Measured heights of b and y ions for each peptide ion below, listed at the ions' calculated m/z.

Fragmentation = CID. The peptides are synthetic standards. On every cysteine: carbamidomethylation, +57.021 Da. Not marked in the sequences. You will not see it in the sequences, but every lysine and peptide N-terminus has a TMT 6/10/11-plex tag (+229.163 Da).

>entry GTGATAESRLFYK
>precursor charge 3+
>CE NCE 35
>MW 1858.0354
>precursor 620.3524
287.192 -- 1.0 [b1]
376.276 -- 12.0 [y1]
388.239 -- 3.0 [b2]
445.261 -- 2.0 [b3]
478.300 -- 1.0 [y5(2+)]
516.298 -- 9.0 [b4]
521.816 -- 100.0 [y6(2+)]
530.783 -- 14.0 [b9(2+)]
539.339 -- 17.0 [y2]
586.337 -- 4.0 [y7(2+)]
587.325 -- 4.0 [b10(2+)]
660.859 -- 3.0 [b11(2+)]
672.380 -- 2.0 [y9(2+)]
686.407 -- 17.0 [y3]
688.383 -- 9.0 [b6]
707.898 -- 2.0 [y10(2+)]
736.409 -- 7.0 [y11(2+)]
742.391 -- 6.0 [b12(2+)]
786.933 -- 6.0 [y12(2+)]
799.492 -- 15.0 [y4]
817.425 -- 53.0 [b7]
904.457 -- 2.0 [b8]

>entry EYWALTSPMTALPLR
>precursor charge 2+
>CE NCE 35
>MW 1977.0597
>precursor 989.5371
359.213 -- 36.0 [b1]
385.256 -- 12.0 [y3]
401.236 -- 2.0 [y7(2+)]
498.340 -- 7.0 [y4]
522.276 -- 56.0 [b2]
543.802 -- 1.0 [y10(2+)]
569.377 -- 9.0 [y5]
600.344 -- 1.0 [y11(2+)]
635.863 -- 1.0 [y12(2+)]
670.425 -- 9.0 [y6]
708.355 -- 65.0 [b3]
728.903 -- 2.0 [y13(2+)]
779.393 -- 100.0 [b4]
801.465 -- 7.0 [y7]
810.434 -- 3.0 [y14(2+)]
892.477 -- 80.0 [b5]
898.518 -- 73.0 [y8]
993.524 -- 10.0 [b6]
1080.556 -- 31.0 [b7]
1086.598 -- 95.0 [y10]
1177.609 -- 1.0 [b8]
1199.682 -- 78.0 [y11]
1270.719 -- 84.0 [y12]
1308.650 -- 4.0 [b9]
1409.697 -- 6.0 [b10]
1456.798 -- 47.0 [y13]
1480.734 -- 7.0 [b11]
1593.818 -- 15.0 [b12]
1619.861 -- 33.0 [y14]
1803.955 -- 5.0 [b14]

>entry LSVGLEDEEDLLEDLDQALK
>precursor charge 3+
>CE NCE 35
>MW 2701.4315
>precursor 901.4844
343.254 -- 7.1 [b1]
376.276 -- 100.0 [y1]
430.286 -- 3.6 [b2]
489.360 -- 78.6 [y2]
529.355 -- 10.7 [b3]
560.397 -- 35.7 [y3]
586.376 -- 3.6 [b4]
688.456 -- 17.9 [y4]
699.460 -- 10.7 [b5]
803.482 -- 32.1 [y5]
828.503 -- 17.9 [b6]
880.462 -- 7.1 [y13(2+)]
916.567 -- 7.1 [y6]
943.530 -- 7.1 [b7]
1031.593 -- 14.3 [y7]
1072.572 -- 14.3 [b8]
1160.636 -- 14.3 [y8]
1201.615 -- 10.7 [b9]
1273.720 -- 10.7 [y9]
1316.642 -- 14.3 [b10]
1429.726 -- 21.4 [b11]
1542.810 -- 14.3 [b12]
1671.853 -- 7.1 [b13]

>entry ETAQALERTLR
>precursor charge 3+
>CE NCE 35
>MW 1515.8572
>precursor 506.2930
175.119 -- 28.0 [y1]
273.180 -- 37.0 [y4(2+)]
288.203 -- 5.0 [y2]
337.701 -- 2.0 [y5(2+)]
359.213 -- 14.0 [b1]
389.251 -- 19.0 [y3]
394.243 -- 5.0 [y6(2+)]
429.761 -- 9.0 [y7(2+)]
460.260 -- 23.0 [b2]
493.791 -- 6.0 [y8(2+)]
529.309 -- 12.0 [y9(2+)]
531.298 -- 45.0 [b3]
545.352 -- 5.0 [y4]
564.814 -- 20.0 [b8(2+)]
579.833 -- 49.0 [y10(2+)]
615.338 -- 45.0 [b9(2+)]
659.356 -- 50.0 [b4]
671.880 -- 100.0 [b10(2+)]
674.394 -- 5.0 [y5]
730.393 -- 48.0 [b5]
787.478 -- 2.0 [y6]
843.477 -- 9.0 [b6]
972.520 -- 15.0 [b7]

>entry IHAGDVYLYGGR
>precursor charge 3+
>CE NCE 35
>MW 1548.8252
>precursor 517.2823
175.119 -- 1.0 [y1]
226.616 -- 3.0 [y4(2+)]
232.140 -- 1.0 [y2]
240.660 -- 3.0 [b2(2+)]
276.179 -- 3.0 [b3(2+)]
283.158 -- 1.0 [y5(2+)]
289.162 -- 17.0 [y3]
304.690 -- 7.0 [b4(2+)]
343.254 -- 5.0 [b1]
362.203 -- 100.0 [b5(2+)]
364.690 -- 4.0 [y6(2+)]
411.737 -- 71.0 [b6(2+)]
414.224 -- 2.0 [y7(2+)]
452.225 -- 67.0 [y4]
471.738 -- 1.0 [y8(2+)]
480.313 -- 19.0 [b2]
493.269 -- 62.0 [b7(2+)]
500.248 -- 3.0 [y9(2+)]
535.767 -- 5.0 [y10(2+)]
549.811 -- 49.0 [b8(2+)]
565.309 -- 54.0 [y5]
604.296 -- 3.0 [y11(2+)]
608.372 -- 3.0 [b4]
631.343 -- 13.0 [b9(2+)]
659.853 -- 2.0 [b10(2+)]
723.399 -- 6.0 [b5]
728.373 -- 61.0 [y6]
822.467 -- 8.0 [b6]
827.441 -- 7.0 [y7]
942.468 -- 2.0 [y8]
985.530 -- 3.0 [b7]
999.489 -- 4.0 [y9]
1098.615 -- 2.0 [b8]

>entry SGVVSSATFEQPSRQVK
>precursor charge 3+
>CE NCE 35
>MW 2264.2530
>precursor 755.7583
317.202 -- 7.0 [b1]
374.224 -- 8.1 [b2]
376.276 -- 18.6 [y1]
380.256 -- 1.2 [y4(2+)]
423.772 -- 2.3 [y5(2+)]
472.298 -- 11.6 [y6(2+)]
473.292 -- 26.7 [b3]
475.344 -- 8.1 [y2]
536.327 -- 100.0 [y7(2+)]
572.361 -- 23.3 [b4]
600.849 -- 4.7 [y8(2+)]
603.403 -- 11.6 [y3]
659.393 -- 10.5 [b5]
674.383 -- 5.8 [y9(2+)]
724.907 -- 10.5 [y10(2+)]
746.425 -- 11.6 [b6]
803.941 -- 9.3 [y12(2+)]
817.462 -- 10.5 [b7]
831.936 -- 10.5 [b14(2+)]
846.536 -- 2.3 [y5]
847.457 -- 45.3 [y13(2+)]
895.965 -- 12.8 [b15(2+)]
896.991 -- 52.3 [y14(2+)]
918.509 -- 11.6 [b8]
943.589 -- 16.3 [y6]
945.500 -- 17.4 [b16(2+)]
946.526 -- 12.8 [y15(2+)]
975.036 -- 31.4 [y16(2+)]
1065.578 -- 5.8 [b9]
1071.647 -- 3.5 [y7]
1194.620 -- 43.0 [b10]
1200.690 -- 2.3 [y8]
1322.679 -- 14.0 [b11]
1347.758 -- 1.2 [y9]
1448.806 -- 2.3 [y10]
1519.843 -- 1.2 [y11]

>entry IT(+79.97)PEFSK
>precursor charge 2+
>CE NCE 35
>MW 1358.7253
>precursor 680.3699
343.254 -- 3.0 [b1]
376.276 -- 3.0 [y1]
463.308 -- 3.0 [y2]
524.268 -- 15.0 [b2]
610.376 -- 6.0 [y3]
621.321 -- 1.0 [b3]
750.364 -- 2.0 [b4]
836.472 -- 100.0 [y5]
897.432 -- 1.0 [b5]

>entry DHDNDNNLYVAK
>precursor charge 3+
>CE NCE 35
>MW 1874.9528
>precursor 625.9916
376.276 -- 18.0 [y1]
413.680 -- 1.0 [b5(2+)]
447.313 -- 67.0 [y2]
470.702 -- 5.0 [b6(2+)]
527.723 -- 43.0 [b7(2+)]
546.381 -- 75.0 [y3]
584.265 -- 100.0 [b8(2+)]
597.283 -- 2.0 [b3]
665.797 -- 72.0 [b9(2+)]
697.859 -- 1.0 [y10(2+)]
709.445 -- 65.0 [y4]
711.326 -- 5.0 [b4]
715.331 -- 76.0 [b10(2+)]
750.849 -- 23.0 [b11(2+)]
822.529 -- 6.0 [y5]
826.353 -- 2.0 [b5]
936.572 -- 1.0 [y6]
940.396 -- 1.0 [b6]
1167.523 -- 2.0 [b8]

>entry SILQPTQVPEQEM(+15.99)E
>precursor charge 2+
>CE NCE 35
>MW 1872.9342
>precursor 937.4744
430.286 -- 3.0 [b2]
543.370 -- 8.0 [b3]
552.197 -- 1.0 [y4]
671.429 -- 36.0 [b4]
778.292 -- 96.0 [y6]
869.529 -- 3.0 [b6]
877.361 -- 23.0 [y7]
997.588 -- 23.0 [b7]
1005.419 -- 2.0 [y8]
1096.656 -- 100.0 [b8]
1203.520 -- 31.0 [y10]
1322.752 -- 2.0 [b10]
1331.578 -- 6.0 [y11]
1444.662 -- 1.0 [y12]
1450.810 -- 2.0 [b11]
1579.853 -- 2.0 [b12]

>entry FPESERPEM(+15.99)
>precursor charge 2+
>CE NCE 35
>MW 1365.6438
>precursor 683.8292
377.239 -- 69.0 [b1]
392.149 -- 12.0 [y3]
474.291 -- 8.0 [b2]
488.258 -- 46.0 [b6(2+)]
495.713 -- 2.0 [y8(2+)]
536.785 -- 6.0 [b7(2+)]
548.250 -- 13.0 [y4]
601.306 -- 99.0 [b8(2+)]
603.334 -- 34.0 [b3]
677.292 -- 1.0 [y5]
690.366 -- 3.0 [b4]
764.324 -- 21.0 [y6]
819.409 -- 27.0 [b5]
893.367 -- 2.0 [y7]
975.510 -- 10.0 [b6]
990.420 -- 100.0 [y8]

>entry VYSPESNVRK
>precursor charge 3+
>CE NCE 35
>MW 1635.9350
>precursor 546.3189
316.226 -- 2.0 [y3(2+)]
329.239 -- 10.0 [b1]
373.248 -- 1.0 [y4(2+)]
376.276 -- 19.0 [y1]
416.764 -- 100.0 [y5(2+)]
481.285 -- 2.0 [y6(2+)]
492.302 -- 7.0 [b2]
529.811 -- 10.0 [y7(2+)]
532.377 -- 6.0 [y2]
573.327 -- 10.0 [y8(2+)]
579.334 -- 17.0 [b3]
631.445 -- 9.0 [y3]
654.859 -- 49.0 [y9(2+)]
676.387 -- 2.0 [b4]
805.429 -- 32.0 [b5]
892.461 -- 2.0 [b6]
1006.504 -- 3.0 [b7]
1058.616 -- 1.0 [y7]

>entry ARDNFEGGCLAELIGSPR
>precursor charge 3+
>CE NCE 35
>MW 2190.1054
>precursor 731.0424
272.172 -- 3.0 [y2]
286.671 -- 12.0 [b3(2+)]
301.207 -- 2.0 [b1]
343.693 -- 3.0 [b4(2+)]
359.204 -- 4.0 [y3]
386.222 -- 2.0 [y7(2+)]
416.225 -- 21.0 [y4]
417.227 -- 6.0 [b5(2+)]
481.748 -- 27.0 [b6(2+)]
510.259 -- 5.0 [b7(2+)]
529.309 -- 27.0 [y5]
538.770 -- 7.0 [b8(2+)]
572.335 -- 5.0 [b3]
586.808 -- 1.0 [y11(2+)]
615.319 -- 2.0 [y12(2+)]
618.785 -- 46.0 [b9(2+)]
642.393 -- 33.0 [y6]
675.327 -- 37.0 [b10(2+)]
686.378 -- 1.0 [b4]
710.846 -- 45.0 [b11(2+)]
753.375 -- 5.0 [y14(2+)]
771.436 -- 28.0 [y7]
775.367 -- 100.0 [b12(2+)]
831.909 -- 55.0 [b13(2+)]
833.447 -- 4.0 [b5]
842.473 -- 38.0 [y8]
888.451 -- 22.0 [b14(2+)]
916.962 -- 14.0 [b15(2+)]
945.960 -- 7.0 [y17(2+)]
955.557 -- 14.0 [y9]
960.478 -- 11.0 [b16(2+)]
962.489 -- 5.0 [b6]
1009.004 -- 7.0 [b17(2+)]
1019.511 -- 6.0 [b7]
1076.532 -- 3.0 [b8]
1115.588 -- 3.0 [y10]
1172.609 -- 4.0 [y11]
1229.631 -- 15.0 [y12]
1236.563 -- 2.0 [b9]
1349.647 -- 1.0 [b10]
1358.673 -- 1.0 [y13]
1420.684 -- 2.0 [b11]
1549.727 -- 2.0 [b12]
1619.785 -- 5.0 [y15]